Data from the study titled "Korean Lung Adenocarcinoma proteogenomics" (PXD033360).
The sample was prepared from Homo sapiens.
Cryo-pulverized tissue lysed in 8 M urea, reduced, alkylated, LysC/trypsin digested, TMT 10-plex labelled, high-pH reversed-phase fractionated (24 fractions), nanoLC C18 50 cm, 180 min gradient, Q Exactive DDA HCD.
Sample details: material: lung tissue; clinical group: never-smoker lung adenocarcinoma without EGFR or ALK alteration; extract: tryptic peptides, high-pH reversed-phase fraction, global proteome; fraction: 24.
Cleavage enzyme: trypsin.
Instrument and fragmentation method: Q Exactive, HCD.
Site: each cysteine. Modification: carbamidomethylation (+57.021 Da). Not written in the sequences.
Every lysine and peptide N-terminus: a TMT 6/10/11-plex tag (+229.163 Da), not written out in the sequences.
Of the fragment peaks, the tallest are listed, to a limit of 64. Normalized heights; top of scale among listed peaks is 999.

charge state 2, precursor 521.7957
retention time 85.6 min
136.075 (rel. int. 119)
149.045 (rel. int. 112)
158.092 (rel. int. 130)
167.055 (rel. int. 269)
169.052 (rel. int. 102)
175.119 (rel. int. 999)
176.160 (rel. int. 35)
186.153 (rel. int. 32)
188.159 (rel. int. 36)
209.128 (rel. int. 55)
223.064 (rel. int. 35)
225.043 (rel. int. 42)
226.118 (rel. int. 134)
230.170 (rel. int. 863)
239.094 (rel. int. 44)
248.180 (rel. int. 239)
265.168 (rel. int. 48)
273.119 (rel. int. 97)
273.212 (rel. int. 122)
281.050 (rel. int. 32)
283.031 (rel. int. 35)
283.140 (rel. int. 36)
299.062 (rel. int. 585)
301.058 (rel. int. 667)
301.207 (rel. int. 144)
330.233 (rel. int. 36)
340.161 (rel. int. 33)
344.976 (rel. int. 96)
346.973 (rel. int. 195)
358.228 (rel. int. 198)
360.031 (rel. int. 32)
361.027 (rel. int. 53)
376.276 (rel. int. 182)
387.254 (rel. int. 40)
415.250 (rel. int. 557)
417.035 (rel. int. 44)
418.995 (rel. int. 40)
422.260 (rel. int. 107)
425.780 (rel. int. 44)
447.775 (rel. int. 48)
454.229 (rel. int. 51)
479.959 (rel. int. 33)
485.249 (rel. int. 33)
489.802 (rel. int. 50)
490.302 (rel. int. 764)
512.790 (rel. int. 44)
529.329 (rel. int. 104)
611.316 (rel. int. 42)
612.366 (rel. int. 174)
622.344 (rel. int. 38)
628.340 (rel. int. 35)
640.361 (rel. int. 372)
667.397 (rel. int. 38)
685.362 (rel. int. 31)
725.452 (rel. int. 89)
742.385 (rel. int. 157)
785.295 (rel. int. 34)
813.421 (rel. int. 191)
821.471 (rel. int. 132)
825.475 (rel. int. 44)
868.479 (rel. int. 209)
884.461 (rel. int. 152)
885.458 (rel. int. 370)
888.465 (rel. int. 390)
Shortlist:
  AGGPQLDR - almost certain
Modifications: only the fixed ones
Monoisotopic mass: 1041.5770 Da
Precursor mass error: -0.1 ppm
Intensity explained: 42%
Backbone bonds with an ion: 5 of 7
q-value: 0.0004
Residues the ladder does not order: P4-Q5, L6-D7
Ions assigned:
y(1)-17: 158.092
y(1): 175.119
tag ion: 230.170
y(2)-17: 273.119
a(1): 273.212
internal GPQ: 283.140
b(1): 301.207
a(2): 330.233
internal GGPQ: 340.161
b(2): 358.228
a(3): 387.254
b(3): 415.250
internal PQLD: 454.229
precursor-18^2: 512.790
y(5)-17: 611.316
a(5): 612.366
y(5): 628.340
b(5): 640.361
y(6): 685.362
y(7): 742.385
b(7): 868.479